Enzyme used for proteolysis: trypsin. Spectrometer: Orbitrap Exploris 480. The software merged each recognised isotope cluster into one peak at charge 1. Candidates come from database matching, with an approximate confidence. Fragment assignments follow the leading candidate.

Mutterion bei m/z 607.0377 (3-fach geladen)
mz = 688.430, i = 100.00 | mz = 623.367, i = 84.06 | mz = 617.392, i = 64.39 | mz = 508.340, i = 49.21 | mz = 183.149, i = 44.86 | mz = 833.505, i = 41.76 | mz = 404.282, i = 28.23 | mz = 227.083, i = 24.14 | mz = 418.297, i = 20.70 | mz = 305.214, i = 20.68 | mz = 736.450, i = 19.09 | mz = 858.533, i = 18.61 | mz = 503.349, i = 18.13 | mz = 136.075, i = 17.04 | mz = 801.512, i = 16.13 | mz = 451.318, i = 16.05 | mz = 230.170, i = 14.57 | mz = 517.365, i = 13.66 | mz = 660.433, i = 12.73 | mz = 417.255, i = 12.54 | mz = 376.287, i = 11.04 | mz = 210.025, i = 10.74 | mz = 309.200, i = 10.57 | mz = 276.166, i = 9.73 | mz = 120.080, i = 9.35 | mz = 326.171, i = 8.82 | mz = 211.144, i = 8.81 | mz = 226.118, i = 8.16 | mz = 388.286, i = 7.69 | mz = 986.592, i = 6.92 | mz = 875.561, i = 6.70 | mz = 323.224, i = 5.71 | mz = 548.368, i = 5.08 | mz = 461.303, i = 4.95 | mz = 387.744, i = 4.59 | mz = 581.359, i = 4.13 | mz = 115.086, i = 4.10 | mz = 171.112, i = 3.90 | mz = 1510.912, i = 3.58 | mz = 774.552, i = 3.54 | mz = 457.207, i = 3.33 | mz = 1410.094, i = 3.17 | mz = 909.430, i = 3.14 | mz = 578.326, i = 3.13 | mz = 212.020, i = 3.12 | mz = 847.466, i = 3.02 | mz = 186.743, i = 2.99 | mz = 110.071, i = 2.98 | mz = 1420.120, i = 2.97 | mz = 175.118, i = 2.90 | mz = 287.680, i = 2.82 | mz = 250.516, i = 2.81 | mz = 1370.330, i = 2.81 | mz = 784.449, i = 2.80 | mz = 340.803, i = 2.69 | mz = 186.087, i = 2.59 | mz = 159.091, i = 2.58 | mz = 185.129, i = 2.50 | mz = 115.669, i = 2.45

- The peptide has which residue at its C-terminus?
  K, that is, lysine.

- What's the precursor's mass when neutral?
  By the relation M = (m/z − 1.00728) × 3, M is 1818.091 Da.

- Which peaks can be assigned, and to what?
  int LG at 171.112 | int PI-CO at 183.149 | int AL at 185.129 | int NA at 186.087 | int PI at 211.144 | int QP at 226.118 | tag ion at 305.214 | int PID at 326.171 | a1 at 376.287 | b1 at 404.282 | y5++ at 417.255 | y1 at 451.318 | b2 at 503.349 | y2 at 508.340 | b3 at 617.392 | y3 at 623.367 | a4 at 660.433 | b4 at 688.430 | y4 at 736.450 | b5 at 801.512 | y5 at 833.505 | b6 at 858.533 | b7 at 986.592

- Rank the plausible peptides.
    [TMTpro]-VVNALGQPIDGK[TMTpro], 99%

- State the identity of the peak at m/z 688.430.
  m/z: 688.430 | Ion: b4 | Description: the first 4 residues (VVNA), charge 1+

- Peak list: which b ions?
  b1, b2, b3, b4, b5, b6 and b7.

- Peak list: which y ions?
  y1, y2, y3, y4 and y5.

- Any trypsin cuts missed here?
  None were missed.